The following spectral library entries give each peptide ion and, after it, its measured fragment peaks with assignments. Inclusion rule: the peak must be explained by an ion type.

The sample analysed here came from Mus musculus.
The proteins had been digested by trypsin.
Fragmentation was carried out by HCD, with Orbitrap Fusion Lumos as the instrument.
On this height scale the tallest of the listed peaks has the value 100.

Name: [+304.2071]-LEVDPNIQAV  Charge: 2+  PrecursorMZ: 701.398
118.086 6 y1
172.108 2 int(QA-CO)
184.108 3 int(PN-CO)
185.092 2 int(DP-CO)
189.123 2 y2
200.103 3 int(QA)
212.103 23 int(PN)
213.087 2 int(DP)
215.102 2 int(VD)
242.150 4 int(IQ)
299.171 10 y3-H2O
300.155 2 y3-NH3
305.214 9 whole tag
317.181 3 y3
325.187 6 int(PNI)
327.130 4 int(DPN)
390.303 2 a1
418.298 13 b1
453.245 2 int(PNIQ)
547.340 19 b2
618.414 2 a3
646.408 18 b3
743.424 5 b4-H2O
761.435 100 b4
858.488 2 b5
944.534 5 a6
972.529 47 b6
1057.619 3 a7
1085.613 6 b7
Est. probability: 99%

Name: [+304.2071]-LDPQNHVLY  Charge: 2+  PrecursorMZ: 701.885
110.071 52 imm(H)
136.076 3 imm(Y)
209.139 4 int(HV-CO)
224.114 11 int(NH-CO)
226.118 8 int(PQ)
237.134 5 int(HV)
252.109 5 int(NH)
305.214 8 whole tag
340.161 7 int(PQN)
351.177 5 int(NHV)
418.298 11 b1
477.220 12 int(PQNH)
496.759 9 b6-NH3 2+
505.272 58 b6 2+
533.325 100 b2
546.293 3 b7-NH3 2+
554.806 12 b7 2+
576.288 10 int(PQNHV)
611.348 3 b8 2+
630.377 4 b3
689.372 5 int(PQNHVL)
730.440 4 a4
758.435 25 b4
844.483 8 a5
870.445 5 y7
872.477 78 b5
Est. probability: 99%

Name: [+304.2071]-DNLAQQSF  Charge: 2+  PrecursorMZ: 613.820
120.081 19 imm(F)
166.086 29 y1
198.087 9 int(QS-H2O)
200.102 11 int(AQ)
216.097 8 int(QS)
253.118 20 y2
257.124 12 int(QQ)
305.214 26 whole tag
363.166 14 y3-H2O
392.246 7 a1
420.241 19 b1
534.284 92 b2
619.373 30 a3
647.368 100 b3
690.410 11 a4
718.405 93 b4
818.469 9 a5
846.463 33 b5
Est. probability: 99%